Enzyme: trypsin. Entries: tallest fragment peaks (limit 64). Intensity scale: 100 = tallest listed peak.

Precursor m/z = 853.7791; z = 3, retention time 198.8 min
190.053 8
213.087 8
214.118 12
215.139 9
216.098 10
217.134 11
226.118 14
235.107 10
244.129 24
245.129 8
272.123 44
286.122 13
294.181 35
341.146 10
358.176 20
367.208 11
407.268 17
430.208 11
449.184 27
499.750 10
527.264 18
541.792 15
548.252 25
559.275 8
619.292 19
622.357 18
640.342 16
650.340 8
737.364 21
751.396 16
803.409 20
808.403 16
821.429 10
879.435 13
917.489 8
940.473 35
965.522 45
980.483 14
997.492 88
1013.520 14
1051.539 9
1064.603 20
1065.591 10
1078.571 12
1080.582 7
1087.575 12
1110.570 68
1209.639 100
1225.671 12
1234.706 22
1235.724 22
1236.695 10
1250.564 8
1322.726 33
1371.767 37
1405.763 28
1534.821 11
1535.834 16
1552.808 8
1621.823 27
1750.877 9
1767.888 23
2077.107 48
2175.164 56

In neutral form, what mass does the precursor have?
2558.315 Da; that is (m/z − 1.00728) times 3.

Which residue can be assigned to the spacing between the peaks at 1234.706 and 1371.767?
The gap amounts to 137.061; the matching residue is histidine (H) at residue mass 137.059.

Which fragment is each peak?
y2 294.181
y3 407.268
y5 622.357
y6 751.396
y8 965.522
y9 1064.603
y11 1234.706
y12 1371.767
y13 1534.821
y18 2077.107
y19^2+ 1087.575
b3 272.123
y19-H2O^2+ 1078.571
a3 244.129
int(PFAN) 430.208
int(PPFAN) 527.264
int(PPFANL) 640.342
y13 M+1 1535.834

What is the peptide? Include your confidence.
DGVNPPFANLYHGLVLTESQLFK [0.99]

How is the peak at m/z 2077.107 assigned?
It is y18 at m/z 2077.107: the last 18 residues (PFANLYHGLVLTESQLFK), charge 1+.

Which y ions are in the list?
y2, y3, y5, y6, y8, y9, y11, y12, y13, y18 and y19.